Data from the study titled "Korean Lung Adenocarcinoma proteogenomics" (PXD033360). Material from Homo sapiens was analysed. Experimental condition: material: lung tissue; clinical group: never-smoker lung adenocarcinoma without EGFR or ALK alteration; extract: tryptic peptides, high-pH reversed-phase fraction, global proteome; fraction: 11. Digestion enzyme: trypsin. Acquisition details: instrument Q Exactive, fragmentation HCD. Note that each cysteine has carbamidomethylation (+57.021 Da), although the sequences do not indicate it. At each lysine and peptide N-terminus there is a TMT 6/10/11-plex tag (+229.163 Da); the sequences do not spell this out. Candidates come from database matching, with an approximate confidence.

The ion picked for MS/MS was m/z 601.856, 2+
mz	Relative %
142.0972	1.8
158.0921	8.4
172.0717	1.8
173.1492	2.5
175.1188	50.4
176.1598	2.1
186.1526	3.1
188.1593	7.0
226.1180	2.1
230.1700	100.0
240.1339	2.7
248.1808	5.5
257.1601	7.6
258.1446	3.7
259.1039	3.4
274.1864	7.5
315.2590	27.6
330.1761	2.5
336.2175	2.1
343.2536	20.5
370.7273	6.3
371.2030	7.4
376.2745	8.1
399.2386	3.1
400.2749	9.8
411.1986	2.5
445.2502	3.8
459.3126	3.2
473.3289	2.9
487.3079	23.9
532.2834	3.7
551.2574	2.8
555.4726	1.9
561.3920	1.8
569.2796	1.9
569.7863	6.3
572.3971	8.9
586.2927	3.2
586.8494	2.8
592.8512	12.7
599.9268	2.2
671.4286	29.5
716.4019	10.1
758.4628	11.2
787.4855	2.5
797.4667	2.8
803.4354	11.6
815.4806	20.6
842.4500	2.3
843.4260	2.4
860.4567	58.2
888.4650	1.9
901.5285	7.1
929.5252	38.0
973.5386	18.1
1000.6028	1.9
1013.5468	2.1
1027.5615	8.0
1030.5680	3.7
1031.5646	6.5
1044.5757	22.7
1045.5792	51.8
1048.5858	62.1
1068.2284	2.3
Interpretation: IGSLASGNVR
Probability: 99%
Not ruled out: none in contention
Modifications: only the fixed ones | Molecular formula: C48[13C]4H92N15[15N]O16 | Monoisotopic mass: 1201.6982 Da | Intensity explained: 66% | Protein match: Activity-dependent neuroprotector homeobox protein (ADNP, Q9H2P0) | Residues: 287-296 | Protein's organism: Homo sapiens | Order not fixed by the main ion series: L4-A5
Fragment assignments: 230.1700 tag ion; 860.4567 y9; 175.1188 y1; 929.5252 b8; 671.4286 b5; 315.2590 a1; 487.3079 b3; 815.4806 b7; 343.2536 b1; 592.8512 parent-H2O++; 803.4354 y8; 758.4628 b6; 716.4019 y7; 400.2749 b2; 158.0921 y1-NH3; 257.1601 y2-NH3; 274.1864 y2; 371.2030 y3-NH3; 901.5285 a8; 445.2502 y4; 258.1446 internal-GSL; 532.2834 y5; 259.1039 internal-SGN; 459.3126 a3; 586.2927 y6-NH3; 797.4667 b7-H2O; 240.1339 internal-GSL-H2O; 787.4855 a7; 843.4260 y9-NH3; 842.4500 y9-H2O; 172.0717 internal-GN